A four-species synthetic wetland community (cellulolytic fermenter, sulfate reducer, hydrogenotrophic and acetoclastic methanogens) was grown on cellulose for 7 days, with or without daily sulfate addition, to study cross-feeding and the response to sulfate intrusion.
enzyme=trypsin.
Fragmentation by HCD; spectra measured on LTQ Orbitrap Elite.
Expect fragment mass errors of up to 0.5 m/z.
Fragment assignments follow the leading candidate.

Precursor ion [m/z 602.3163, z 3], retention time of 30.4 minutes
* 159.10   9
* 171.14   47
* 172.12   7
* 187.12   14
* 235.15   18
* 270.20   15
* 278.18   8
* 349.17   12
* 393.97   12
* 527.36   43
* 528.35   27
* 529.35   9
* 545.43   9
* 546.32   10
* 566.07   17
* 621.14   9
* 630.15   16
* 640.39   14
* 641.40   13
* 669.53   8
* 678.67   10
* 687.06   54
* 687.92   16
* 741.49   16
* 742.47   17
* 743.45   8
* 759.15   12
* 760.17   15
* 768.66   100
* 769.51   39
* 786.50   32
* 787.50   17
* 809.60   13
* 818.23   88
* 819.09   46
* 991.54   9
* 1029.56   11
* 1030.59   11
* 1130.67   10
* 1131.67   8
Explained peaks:
786.50 y7
393.97 y7++
1029.56 y9 +GW
1130.67 y10 +T
566.07 y10++
630.15 y11++ +Q
687.06 y12++ +N
768.66 y13++ +Y
818.23 y14++ +V
171.14 b2 +AV
270.20 b3 +V
159.10 W immonium
787.50 y7 13C
1131.67 y10 13C
Peptide call: AVVYNQTGWPARVTDK, probability 90%
Backbone bonds with an ion: 7 of 15
Protein match: Endoglucanase G (celCCG, P37700)
Order not fixed by the main ion series: A1-V2, G8-W9, P10-K16